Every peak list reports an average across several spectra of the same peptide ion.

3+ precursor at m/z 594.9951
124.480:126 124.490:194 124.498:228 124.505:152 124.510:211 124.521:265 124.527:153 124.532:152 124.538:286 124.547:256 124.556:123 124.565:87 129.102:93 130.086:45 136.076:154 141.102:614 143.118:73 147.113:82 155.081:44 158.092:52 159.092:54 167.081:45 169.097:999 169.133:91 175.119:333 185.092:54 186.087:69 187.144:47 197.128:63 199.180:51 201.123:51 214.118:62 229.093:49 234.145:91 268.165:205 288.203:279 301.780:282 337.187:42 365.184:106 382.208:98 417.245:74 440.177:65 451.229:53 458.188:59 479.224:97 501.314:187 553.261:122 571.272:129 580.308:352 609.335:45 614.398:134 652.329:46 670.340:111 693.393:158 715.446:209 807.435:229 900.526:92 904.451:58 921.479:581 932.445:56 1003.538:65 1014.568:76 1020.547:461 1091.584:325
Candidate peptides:
* PSEGSIVVNGQTINLVR (prob. 99%)
Modified residues: none | Calculated mass: 1781.9636 Da | Stretches of unproven order: P1-S2, E3-S5, G10-Q11, N14-V16
Peak identities:
158.092	y1-17
167.081	b2-18
175.119	y1
185.092	b2
440.177	b5-18
458.188	b5
501.314	y4
553.261	b6-18
571.272	b6
614.398	y5
652.329	b7-18
670.340	b7
715.446	y6
900.526	y8
1014.568	y9

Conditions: Material from Escherichia coli was analysed. The experiment used HCD for fragmentation.